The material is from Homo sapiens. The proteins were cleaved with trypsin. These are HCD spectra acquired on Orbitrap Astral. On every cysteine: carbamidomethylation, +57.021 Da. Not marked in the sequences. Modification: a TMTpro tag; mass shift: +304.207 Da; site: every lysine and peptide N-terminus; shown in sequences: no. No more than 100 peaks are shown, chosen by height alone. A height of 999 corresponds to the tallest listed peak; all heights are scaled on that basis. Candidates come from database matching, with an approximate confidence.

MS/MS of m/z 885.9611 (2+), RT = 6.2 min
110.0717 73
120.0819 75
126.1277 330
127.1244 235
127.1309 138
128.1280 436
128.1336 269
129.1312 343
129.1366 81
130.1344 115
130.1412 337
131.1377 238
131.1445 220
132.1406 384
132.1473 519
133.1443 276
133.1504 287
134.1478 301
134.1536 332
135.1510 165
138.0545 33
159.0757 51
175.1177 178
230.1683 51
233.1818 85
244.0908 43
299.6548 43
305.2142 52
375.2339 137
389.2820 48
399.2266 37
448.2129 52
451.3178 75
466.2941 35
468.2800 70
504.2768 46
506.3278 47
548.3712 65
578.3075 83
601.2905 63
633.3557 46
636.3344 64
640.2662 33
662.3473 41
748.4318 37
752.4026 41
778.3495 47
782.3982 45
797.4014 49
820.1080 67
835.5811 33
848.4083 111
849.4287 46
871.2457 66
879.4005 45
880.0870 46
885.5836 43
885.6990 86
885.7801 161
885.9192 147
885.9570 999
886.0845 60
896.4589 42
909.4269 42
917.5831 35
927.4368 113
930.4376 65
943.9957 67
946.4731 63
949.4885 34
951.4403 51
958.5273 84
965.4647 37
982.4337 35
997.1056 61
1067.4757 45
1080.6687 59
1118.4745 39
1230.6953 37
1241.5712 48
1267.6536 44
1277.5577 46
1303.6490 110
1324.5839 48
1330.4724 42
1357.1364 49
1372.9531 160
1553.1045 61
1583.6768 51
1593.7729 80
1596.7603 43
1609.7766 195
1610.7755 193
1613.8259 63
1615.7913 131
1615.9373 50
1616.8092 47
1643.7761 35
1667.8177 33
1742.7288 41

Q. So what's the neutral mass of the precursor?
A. Using (m/z − 1.00728) × 2, the mass is 1769.908 Da.

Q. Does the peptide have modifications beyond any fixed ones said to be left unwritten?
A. The answer is no.

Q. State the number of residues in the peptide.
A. Length: 13 residues.

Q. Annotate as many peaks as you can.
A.
y_1 +R	175.1177
y_3 +SL	375.2339
y_4 +E	504.2768
y_9	958.5273
y_12 +SEE	1303.6490
b_1 +Y	468.2800
b_6	927.4368
b_9 +LIN	1267.6536
y_5-NH3	601.2905
b_6-H2O	909.4269
precursor++	885.9570
intact tag	305.2142
tag reporter	126.1277
tag reporter	127.1244
tag reporter	127.1309
tag reporter	128.1280
tag reporter	128.1336
tag reporter	129.1312
tag reporter	129.1366
tag reporter	130.1344
tag reporter	130.1412
tag reporter	131.1377
tag reporter	131.1445
tag reporter	132.1406
tag reporter	132.1473
tag reporter	133.1443
tag reporter	133.1504
tag reporter	134.1478
tag reporter	134.1536
tag reporter	135.1510

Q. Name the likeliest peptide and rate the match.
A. {"YSEEGGLINESLR": "secure, 99%"}

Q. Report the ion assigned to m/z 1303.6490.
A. The signal at m/z 1303.6490 is annotated y_12: the last 12 residues (SEEGGLINESLR), charge 1+.

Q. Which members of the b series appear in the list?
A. b1, b6 and b9.

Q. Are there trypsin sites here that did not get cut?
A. Zero.

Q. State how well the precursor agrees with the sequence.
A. Taking 885.9633 as the calculated m/z, the error equals -2.5 ppm.